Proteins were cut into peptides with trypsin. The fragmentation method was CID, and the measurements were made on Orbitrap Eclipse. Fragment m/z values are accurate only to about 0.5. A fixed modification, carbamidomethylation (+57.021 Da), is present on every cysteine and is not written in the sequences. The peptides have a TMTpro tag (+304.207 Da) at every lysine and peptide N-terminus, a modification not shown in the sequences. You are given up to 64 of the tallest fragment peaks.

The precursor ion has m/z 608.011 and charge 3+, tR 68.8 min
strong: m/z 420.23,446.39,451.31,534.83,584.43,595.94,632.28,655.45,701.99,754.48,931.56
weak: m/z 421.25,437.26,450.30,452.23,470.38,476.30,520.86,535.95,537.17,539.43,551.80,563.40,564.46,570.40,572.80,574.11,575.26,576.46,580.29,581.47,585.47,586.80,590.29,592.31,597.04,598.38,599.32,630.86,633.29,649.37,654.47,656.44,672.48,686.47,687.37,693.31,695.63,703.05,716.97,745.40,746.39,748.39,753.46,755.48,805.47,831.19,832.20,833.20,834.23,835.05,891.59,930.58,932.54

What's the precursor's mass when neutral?
Taking the proton mass 1.00728 off the m/z and then multiplying by 3 gives 1821.011 Da.

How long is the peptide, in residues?
The peptide is 10 residues long.

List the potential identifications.
DPDIWHVGFK
Confidence in the match: 0.99
Not ruled out: none found

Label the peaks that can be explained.
420.23 [b1+] | 421.25 [b1+ iso1] | 446.39 [y5++] | 451.31 [y1+] | 452.23 [y1+ iso1] | 534.83 [b6++] | 584.43 [b7++] | 595.94 [y7++] | 598.38 [y2+] | 599.32 [y2+ iso1] | 632.28 [b3+] | 633.29 [b3+ iso1] | 655.45 [y3+] | 656.44 [y3+ iso1] | 686.47 [b9++] | 701.99 [y9++] | 745.40 [b4+] | 746.39 [b4+ iso1] | 754.48 [y4+] | 755.48 [y4+ iso1] | 891.59 [y5+] | 931.56 [b5+] | 932.54 [b5+ iso1]

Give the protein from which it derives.
Alpha-ketoglutarate-dependent dioxygenase FTO (FTO, Q9C0B1), residues 266 to 275.

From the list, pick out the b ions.
b1, b3, b4, b5, b6, b7 and b9.

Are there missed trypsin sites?
No missed cleavages.